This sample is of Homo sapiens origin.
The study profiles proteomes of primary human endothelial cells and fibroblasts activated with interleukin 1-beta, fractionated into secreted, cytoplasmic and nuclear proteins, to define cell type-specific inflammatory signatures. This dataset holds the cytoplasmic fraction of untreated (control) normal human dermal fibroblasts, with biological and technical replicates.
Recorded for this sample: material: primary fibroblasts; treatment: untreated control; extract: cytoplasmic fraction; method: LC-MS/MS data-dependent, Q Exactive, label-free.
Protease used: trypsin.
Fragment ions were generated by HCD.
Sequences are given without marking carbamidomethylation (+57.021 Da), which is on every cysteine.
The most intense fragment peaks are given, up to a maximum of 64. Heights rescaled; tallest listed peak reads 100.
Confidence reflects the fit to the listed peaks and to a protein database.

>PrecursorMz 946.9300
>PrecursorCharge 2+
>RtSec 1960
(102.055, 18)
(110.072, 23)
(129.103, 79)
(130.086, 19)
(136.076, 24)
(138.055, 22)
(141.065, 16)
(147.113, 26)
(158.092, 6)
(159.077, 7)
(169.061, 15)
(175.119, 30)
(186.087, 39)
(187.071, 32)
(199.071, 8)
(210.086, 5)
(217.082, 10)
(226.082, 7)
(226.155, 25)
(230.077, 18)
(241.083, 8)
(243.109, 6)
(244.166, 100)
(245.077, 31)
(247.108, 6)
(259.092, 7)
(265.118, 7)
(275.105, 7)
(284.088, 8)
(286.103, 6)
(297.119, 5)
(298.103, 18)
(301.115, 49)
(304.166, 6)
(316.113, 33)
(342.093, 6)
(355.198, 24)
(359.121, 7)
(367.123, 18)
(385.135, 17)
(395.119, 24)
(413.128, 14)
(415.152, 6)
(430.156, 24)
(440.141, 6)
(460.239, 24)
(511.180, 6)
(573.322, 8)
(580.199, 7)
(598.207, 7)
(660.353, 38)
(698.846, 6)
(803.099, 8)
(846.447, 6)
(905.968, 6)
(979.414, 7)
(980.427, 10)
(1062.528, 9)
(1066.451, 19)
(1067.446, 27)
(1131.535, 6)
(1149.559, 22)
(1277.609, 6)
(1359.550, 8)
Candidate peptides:
1. ANDEANQSDTSVSLSEPK isolated at M+1 (very likely, 90%)
Elemental formula: C75H122N22O35 | Explained intensity: 64% | Bonds covered: 12 of 17 | Protein's organism: Homo sapiens
Peak assignments: 102.055 = immonium E; 129.103 = y1-H2O; 130.086 = y1-NH3; 147.113 = y1; 158.092 = a2; 169.061 = b2-NH3; 186.087 = b2; 199.071 = int(DT-H2O); 217.082 = int(DT); 226.155 = y2-H2O; 230.077 = int(ND); 243.109 = int(NQ); 244.166 = y2; 245.077 = int(DE); 284.088 = b3-NH3; 298.103 = int(DEA-H2O); 301.115 = b3; 316.113 = int(DEA); 355.198 = y3-H2O; 359.121 = int(NDE); 413.128 = b4-NH3; 430.156 = b4; 460.239 = y4; 573.322 = y5; 598.207 = b6-NH3; 660.353 = y6; 846.447 = y8; 1062.528 = y10; 1131.535 = y11-H2O; 1149.559 = y11; 1277.609 = y12